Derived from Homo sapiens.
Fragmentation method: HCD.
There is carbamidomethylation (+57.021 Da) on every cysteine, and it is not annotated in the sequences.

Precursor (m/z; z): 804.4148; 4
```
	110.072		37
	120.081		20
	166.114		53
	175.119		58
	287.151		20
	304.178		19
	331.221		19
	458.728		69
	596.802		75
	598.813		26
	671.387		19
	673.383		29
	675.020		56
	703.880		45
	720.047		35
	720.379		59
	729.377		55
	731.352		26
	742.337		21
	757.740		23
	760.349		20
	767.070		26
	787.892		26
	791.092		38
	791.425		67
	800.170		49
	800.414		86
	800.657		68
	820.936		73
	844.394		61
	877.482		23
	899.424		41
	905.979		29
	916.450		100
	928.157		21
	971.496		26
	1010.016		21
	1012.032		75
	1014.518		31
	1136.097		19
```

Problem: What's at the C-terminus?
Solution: It is arginine (R).

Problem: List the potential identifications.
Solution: FREPNAEVPRPIPHIGPDYIPTEEERR - very strong, 99%

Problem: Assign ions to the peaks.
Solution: 175.119 y1 | 331.221 y2 | 166.114 y2^2 | 916.450 y7 | 458.728 y7^2 | 596.802 y9^2 | 731.352 y12^2 | 787.892 y13^2 | 1010.016 y17^2 | 791.092 y20^3 | 928.157 y24^3 | 304.178 b2 | 844.394 b7 | 598.813 b10^2 | 703.880 b12^2 | 820.936 b14^2 | 877.482 b15^2 | 1012.032 b18^2 | 675.020 b18^3 | 729.377 b19^3 | 767.070 b20^3 | 899.424 y7-NH3 | 287.151 b2-NH3 | 742.337 int PTEEER | 110.072 imm H | 120.081 imm F | 791.425 y20^3 13C

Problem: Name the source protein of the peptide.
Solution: OCIA domain-containing protein 1 (OCIAD1, Q9NX40), residues 7 to 33.

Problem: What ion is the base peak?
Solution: The peak at m/z 916.450 is assigned to y7, which represents the last 7 residues (PTEEERR), charge 1+.